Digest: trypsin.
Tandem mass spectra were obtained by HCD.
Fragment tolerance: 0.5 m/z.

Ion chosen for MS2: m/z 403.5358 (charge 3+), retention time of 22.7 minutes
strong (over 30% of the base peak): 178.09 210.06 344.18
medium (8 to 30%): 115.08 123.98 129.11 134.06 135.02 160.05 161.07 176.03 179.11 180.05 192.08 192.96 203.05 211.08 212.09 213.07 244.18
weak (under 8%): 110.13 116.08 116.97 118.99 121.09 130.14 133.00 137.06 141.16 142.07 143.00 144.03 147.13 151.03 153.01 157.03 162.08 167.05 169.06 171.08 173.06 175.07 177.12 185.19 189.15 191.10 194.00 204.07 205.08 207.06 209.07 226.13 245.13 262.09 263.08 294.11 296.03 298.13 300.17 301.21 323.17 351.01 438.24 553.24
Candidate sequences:
  [+57.0215]-HKDDSPDLPK - 0.30
  H[+57.0215]KDDSPDLPK - 0.10
The fragments leave the site open.
Precursor neutral mass: 1207.586 Da
Labelled peaks (first sequence): 110.13 immonium H, 129.11 y1-H2O, 147.13 y1, 244.18 y2, 323.17 b2, 438.24 b3, 553.24 b4